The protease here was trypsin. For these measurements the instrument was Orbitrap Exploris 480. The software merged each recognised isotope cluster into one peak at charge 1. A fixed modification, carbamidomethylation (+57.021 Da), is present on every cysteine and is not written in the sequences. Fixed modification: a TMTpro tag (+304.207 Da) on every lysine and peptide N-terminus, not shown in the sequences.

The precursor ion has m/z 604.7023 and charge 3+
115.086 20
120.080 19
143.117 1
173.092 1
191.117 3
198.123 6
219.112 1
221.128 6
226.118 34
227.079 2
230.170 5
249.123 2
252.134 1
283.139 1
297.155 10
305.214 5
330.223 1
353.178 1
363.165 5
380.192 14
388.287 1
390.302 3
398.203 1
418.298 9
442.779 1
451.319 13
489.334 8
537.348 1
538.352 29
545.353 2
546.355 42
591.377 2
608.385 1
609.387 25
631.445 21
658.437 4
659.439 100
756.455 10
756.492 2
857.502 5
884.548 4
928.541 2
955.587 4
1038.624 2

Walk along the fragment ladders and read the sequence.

A precursor at m/z 604.7023 with charge 3+ means a neutral mass of 1811.085 Da.

y series, C-terminal end first, starting from the mass of water plus a proton (19.018):
y1 451.319: +432.301 = K(+304.21)
y2 538.352: +87.033 = S
y3 609.387: +71.035 = A
y4 756.455: +147.068 = F
y5 857.502: +101.047 = T
y6 928.541: +71.039 = A
Mass difference, last y ion to MH+: 883.55 = possibly K(+304.21) + M(+15.99), after taking off the terminal +304.21

From the N-terminus, the b series, with one proton (1.007) as its origin:
b1 418.298: +417.291 = L/I with the terminal +304.21
b2 489.334: +71.036 = A
b3 546.355: +57.021 = G
b4 659.439: +113.084 = L/I
b5 756.492: +97.053 = P
b6 884.548: +128.056 = Q
b7 955.587: +71.039 = A

The matched peptide is LAGLPQATFASK, calculated mass 1811.080 Da. Caveat: nothing in these steps tells L from I.

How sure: 99%
Interpreted peaks: 659.44 [b4], 546.36 [b3], 226.12 [internal PQ], 538.35 [y2], 609.39 [y3], 631.45 [a4], 120.08 [immonium F], 451.32 [y1], 756.46 [y4], 297.16 [internal PQA], 418.30 [b1], 489.33 [b2], 198.12 [internal PQ-CO], 221.13 [internal TF-CO], 857.50 [y5], 305.21 [tag ion], 884.55 [b6], 955.59 [b7], 390.30 [a1], 191.12 [internal FA-CO], 928.54 [y6], 756.49 [b5], 1038.62 [b8-H2O], 249.12 [internal TF], 591.38 [y3-H2O], 219.11 [internal FA], 398.20 [internal PQAT], 173.09 [internal AT]